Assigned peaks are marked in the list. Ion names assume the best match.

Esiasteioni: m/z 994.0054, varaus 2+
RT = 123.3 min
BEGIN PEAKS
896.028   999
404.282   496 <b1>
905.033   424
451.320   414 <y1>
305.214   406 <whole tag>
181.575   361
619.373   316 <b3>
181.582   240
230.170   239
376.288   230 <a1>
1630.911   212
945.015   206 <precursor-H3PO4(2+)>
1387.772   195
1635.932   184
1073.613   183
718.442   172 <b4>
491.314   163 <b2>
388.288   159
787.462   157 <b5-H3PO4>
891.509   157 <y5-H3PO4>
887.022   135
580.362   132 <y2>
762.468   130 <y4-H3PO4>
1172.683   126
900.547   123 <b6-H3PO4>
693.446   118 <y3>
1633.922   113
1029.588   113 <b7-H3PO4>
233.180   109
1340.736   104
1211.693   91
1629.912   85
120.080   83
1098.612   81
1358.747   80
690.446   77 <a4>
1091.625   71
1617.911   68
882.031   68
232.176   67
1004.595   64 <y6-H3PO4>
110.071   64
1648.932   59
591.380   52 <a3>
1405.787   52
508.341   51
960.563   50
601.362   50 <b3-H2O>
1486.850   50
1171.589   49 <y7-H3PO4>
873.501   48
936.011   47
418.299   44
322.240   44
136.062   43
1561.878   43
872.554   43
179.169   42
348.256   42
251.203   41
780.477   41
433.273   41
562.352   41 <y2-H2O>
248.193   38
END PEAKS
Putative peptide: (+304.21)-VSQVS(+79.97)LES(+79.97)LEK(+304.21) [99%]
Elemental formula: C68[13C]14H143N15[15N]4O32P2; Theoretical neutral mass: 1985.9973 Da; Mass error: -0.5 ppm; Matched intensity: 41%; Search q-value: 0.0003; From protein: Nestin (Nes, Q6P5H2); Measured neutral mass: 1985.996 Da; Order not fixed by the main ion series: S5-S8

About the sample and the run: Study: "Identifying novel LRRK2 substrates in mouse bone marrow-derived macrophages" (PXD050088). The sample was taken from Mus musculus. The sample: material: bone marrow-derived macrophages. Proteolytic enzyme: trypsin. MS/MS on Orbitrap Eclipse, fragmentation by HCD.